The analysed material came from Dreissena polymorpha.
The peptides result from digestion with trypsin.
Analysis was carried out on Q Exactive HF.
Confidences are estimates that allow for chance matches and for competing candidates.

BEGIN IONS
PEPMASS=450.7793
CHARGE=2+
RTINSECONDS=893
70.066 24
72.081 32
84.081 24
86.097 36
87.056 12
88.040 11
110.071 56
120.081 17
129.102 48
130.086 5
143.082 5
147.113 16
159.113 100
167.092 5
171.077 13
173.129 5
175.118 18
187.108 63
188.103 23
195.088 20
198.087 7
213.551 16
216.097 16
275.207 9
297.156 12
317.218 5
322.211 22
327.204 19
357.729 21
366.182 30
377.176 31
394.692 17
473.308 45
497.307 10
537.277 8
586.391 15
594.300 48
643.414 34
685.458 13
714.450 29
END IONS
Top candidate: NTVIPTKK (confidence 0.90) / SVAPTKGLK (confidence 0.10)
More than one peptide fits the precursor and some of the fragments.
Modifications: none
Chemical formula: C40H73N11O12
Calculated monoisotopic mass: 899.5440 Da
Measured neutral mass: 899.544 Da
Matched peaks for the leading candidate: 129.102 y1-H2O; 473.308 y4; 86.097 immonium L/I; 72.081 immonium V; 84.081 immonium K-NH3; 70.066 immonium P; 188.103 a2; 327.204 internal-PTK; 216.097 b2; 147.113 y1; 586.391 y5; 685.458 y6; 297.156 b3-H2O; 87.056 a1; 275.207 y2; 198.087 b2-H2O; 130.086 y1-NH3